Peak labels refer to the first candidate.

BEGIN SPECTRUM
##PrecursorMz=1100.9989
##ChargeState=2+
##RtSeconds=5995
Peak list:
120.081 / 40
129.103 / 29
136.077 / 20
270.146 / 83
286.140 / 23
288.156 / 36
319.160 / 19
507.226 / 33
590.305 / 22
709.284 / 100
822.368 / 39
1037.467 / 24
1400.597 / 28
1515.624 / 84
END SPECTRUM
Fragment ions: 319.160: y3, 507.226: y5, 709.284: y7, 822.368: y8, 1037.467: y10, 1400.597: y13, 1515.624: y14, 288.156: b3, 129.103: y1-H2O, 270.146: b3-H2O, 286.140: int. LDG, 120.081: imm. F
Putative peptide: SSILDGLDESFNTLSDGMDGK (prob. 90%)
Modifications: none
Intensity explained: 93%
Bond coverage: 8 of 20
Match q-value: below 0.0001
From protein: Small ribosomal subunit protein bS18c (LOC101260982, A0A3Q7IM97)
Neutral mass: 2199.983 Da

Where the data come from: Taxon: Solanum lycopersicum. Experimental condition: strain: Micro-Tom; material: stamens from 10 mm floral buds. Peptides were generated by digestion with trypsin. Instrument used: Q Exactive.